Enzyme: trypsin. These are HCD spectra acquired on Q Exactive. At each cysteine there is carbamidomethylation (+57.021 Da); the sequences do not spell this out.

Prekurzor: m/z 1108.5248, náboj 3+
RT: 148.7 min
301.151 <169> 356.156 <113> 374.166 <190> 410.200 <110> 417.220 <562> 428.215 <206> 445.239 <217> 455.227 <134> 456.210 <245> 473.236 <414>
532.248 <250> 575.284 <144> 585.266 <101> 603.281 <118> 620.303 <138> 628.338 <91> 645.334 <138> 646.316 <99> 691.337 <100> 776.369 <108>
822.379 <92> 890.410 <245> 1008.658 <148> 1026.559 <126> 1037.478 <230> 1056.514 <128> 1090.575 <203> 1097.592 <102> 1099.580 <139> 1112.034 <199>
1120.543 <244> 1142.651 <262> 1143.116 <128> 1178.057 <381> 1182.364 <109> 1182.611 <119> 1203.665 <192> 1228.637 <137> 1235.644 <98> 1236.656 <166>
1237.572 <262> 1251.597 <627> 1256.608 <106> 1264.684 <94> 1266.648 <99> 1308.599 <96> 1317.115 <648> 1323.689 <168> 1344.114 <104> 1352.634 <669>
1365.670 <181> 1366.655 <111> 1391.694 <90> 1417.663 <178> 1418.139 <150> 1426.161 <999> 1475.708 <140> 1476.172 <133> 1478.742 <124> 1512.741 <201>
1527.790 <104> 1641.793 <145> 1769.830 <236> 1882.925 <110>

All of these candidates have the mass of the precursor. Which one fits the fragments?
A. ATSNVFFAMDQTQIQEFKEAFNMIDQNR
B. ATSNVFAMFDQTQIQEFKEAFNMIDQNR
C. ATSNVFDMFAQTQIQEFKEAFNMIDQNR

B; ATSNVFAMFDQTQIQEFKEAFNMIDQNR.

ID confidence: 0.99
Peak annotations: 417.220 -> y_3 | 532.248 -> y_4 | 645.334 -> y_5 | 776.369 -> y_6 | 890.410 -> y_7 | 1037.478 -> y_8 | 1237.572 -> y_10 | 1365.670 -> y_11 | 1512.741 -> y_12 | 1641.793 -> y_13 | 1769.830 -> y_14 | 1882.925 -> y_15 | 1056.514 -> y_17^2 | 1120.543 -> y_18^2 | 1178.057 -> y_19^2 | 1251.597 -> y_20^2 | 1317.115 -> y_21^2 | 1352.634 -> y_22^2 | 1426.161 -> y_23^2 | 1475.708 -> y_24^2 | 374.166 -> b_4 | 473.236 -> b_5 | 620.303 -> b_6 | 691.337 -> b_7 | 822.379 -> b_8 | 1112.034 -> y_18-NH3^2 | 1308.599 -> y_21-NH3^2 | 1344.114 -> y_22-NH3^2 | 1417.663 -> y_23-NH3^2 | 356.156 -> b_4-H2O | 455.227 -> b_5-H2O | 456.210 -> b_5-NH3 | 603.281 -> b_6-NH3 | 445.239 -> a_5 | 301.151 -> int(SNV)